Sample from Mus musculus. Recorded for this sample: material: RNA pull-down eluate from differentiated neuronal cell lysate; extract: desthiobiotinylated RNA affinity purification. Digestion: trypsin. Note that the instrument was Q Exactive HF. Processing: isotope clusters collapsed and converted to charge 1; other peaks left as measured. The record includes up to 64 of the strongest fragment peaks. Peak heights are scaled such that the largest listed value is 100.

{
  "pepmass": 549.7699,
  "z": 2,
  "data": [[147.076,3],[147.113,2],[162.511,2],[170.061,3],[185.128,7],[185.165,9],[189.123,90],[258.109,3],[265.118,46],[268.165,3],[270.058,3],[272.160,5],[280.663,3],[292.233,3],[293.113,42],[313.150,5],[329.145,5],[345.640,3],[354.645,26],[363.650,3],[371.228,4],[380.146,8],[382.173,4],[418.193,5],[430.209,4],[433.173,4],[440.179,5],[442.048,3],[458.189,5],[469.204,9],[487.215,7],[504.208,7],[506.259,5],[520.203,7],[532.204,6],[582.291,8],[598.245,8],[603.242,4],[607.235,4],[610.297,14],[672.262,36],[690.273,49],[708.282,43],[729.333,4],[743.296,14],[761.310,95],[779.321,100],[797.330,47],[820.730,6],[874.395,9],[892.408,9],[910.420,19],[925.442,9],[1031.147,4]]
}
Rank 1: YESSTASALVA (probable, 90%)
Modified residues: none | Backbone bonds with an ion: 4 of 10 | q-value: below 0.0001 | Protein: Small ribosomal subunit protein uS15 (Rps13, P62301) | Organism: Mus musculus | Precursor neutral mass: 1097.525 Da | Stretches of unproven order: Y1-E2, S4-A8, V10-A11
Interpreted peaks:
189.12: y2
293.11: b2
380.15: b3
797.33: b8
910.42: b9
708.28: b7-18
779.32: b8-18
892.41: b9-18
265.12: a2
185.13: AL internal
272.16: SAL internal
371.23: SALV internal